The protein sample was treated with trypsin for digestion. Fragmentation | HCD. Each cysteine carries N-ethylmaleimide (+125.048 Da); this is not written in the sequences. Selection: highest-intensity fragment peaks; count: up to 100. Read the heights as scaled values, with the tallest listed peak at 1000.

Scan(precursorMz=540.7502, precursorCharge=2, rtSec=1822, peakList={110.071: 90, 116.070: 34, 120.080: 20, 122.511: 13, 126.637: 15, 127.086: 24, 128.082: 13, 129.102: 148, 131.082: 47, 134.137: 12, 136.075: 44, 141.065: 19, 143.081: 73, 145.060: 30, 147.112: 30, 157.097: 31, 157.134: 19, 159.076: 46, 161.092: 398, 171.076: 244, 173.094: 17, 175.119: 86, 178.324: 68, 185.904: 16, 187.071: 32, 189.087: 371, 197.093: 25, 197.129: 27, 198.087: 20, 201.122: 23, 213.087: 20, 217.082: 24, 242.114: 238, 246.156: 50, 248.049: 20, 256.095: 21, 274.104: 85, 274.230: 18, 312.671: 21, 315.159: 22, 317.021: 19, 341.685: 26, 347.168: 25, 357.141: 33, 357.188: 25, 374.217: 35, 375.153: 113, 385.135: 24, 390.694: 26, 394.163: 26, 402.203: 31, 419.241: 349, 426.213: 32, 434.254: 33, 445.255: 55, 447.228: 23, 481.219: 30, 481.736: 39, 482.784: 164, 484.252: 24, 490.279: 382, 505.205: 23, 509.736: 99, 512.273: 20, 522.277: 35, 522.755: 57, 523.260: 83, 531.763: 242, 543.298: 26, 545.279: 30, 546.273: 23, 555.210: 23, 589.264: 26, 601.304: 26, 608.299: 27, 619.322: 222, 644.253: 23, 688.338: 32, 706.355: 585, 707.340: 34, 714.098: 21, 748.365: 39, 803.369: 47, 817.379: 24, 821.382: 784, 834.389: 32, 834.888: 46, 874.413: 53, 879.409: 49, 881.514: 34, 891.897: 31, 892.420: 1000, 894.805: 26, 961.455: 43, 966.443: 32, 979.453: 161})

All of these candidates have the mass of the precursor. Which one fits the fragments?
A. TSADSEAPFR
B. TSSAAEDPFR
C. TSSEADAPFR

A: TSADSEAPFR. Matched fragment ions of the b and y series: 10 for A, 5 for B and 6 for C.

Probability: 0.99
Labelled peaks:
y(1) +R: 175.12
y(3) +PF: 419.24
y(4) +A: 490.28
y(5) +E: 619.32
y(6) +S: 706.36
y(7) +D: 821.38
y(8) +A: 892.42
y(9) +S: 979.45
b(2) +TS: 189.09
b(4) +AD: 375.15
y(6)-H2O: 688.34
y(7)-H2O: 803.37
y(8)-H2O: 874.41
b(2)-H2O: 171.08
b(3)-H2O: 242.11
b(4)-H2O: 357.14
b(7)-H2O: 644.25
a(2): 161.09
internal SA-CO: 131.08
internal SA-H2O: 141.07
internal SA: 159.08
internal AD: 187.07
internal SE: 217.08
internal SAD-H2O: 256.10
internal SAD: 274.10
immonium F: 120.08